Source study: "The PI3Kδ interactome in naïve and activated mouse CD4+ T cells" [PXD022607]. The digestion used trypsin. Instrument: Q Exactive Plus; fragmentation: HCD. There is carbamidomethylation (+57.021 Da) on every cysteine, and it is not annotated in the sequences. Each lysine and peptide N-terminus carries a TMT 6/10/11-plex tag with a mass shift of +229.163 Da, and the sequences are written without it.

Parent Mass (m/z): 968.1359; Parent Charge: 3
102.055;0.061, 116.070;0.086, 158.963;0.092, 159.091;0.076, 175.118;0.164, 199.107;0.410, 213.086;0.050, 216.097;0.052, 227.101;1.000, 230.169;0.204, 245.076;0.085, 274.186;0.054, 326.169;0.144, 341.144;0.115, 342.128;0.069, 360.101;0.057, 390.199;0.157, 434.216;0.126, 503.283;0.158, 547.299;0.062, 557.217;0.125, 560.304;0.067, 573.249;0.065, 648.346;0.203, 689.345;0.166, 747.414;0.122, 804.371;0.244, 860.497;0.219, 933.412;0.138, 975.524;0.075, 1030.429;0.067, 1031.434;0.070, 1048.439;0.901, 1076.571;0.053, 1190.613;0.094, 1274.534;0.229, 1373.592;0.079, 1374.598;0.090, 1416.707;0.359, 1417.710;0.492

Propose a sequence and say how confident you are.
CLGEDEDPEVIPENTDLVTLCVR
Conf.: 0.99

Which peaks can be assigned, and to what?
175.12 [y1]; 274.19 [y2]; 434.22 [y3]; 547.30 [y4]; 648.35 [y5]; 747.41 [y6]; 860.50 [y7]; 975.52 [y8]; 1076.57 [y9]; 1190.61 [y10]; 1416.71 [y12]; 390.20 [b1]; 503.28 [b2]; 560.30 [b3]; 689.35 [b4]; 804.37 [b5]; 933.41 [b6]; 1048.44 [b7]; 1274.53 [b9]; 1373.59 [b10]; 1030.43 [b7-H2O]; 199.11 [int PE-CO]; 213.09 [int DP]; 216.10 [int NT]; 227.10 [int PE]; 245.08 [int ED]; 326.17 [int PEV]; 341.14 [int PEN]; 342.13 [int EDP]; 360.10 [int DED]; 557.22 [int PENTD]; 102.06 [Imm-E]; 230.17 [tag ion]; 1031.43 [b7-H2O 13C]; 1374.60 [b10 13C]; 1417.71 [y12 13C]

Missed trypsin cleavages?
Missed cleavages: none.

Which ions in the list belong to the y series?
y1, y2, y3, y4, y5, y6, y7, y8, y9, y10 and y12.

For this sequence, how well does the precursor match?
The theoretical m/z is 968.1386, which gives an error of -2.8 ppm.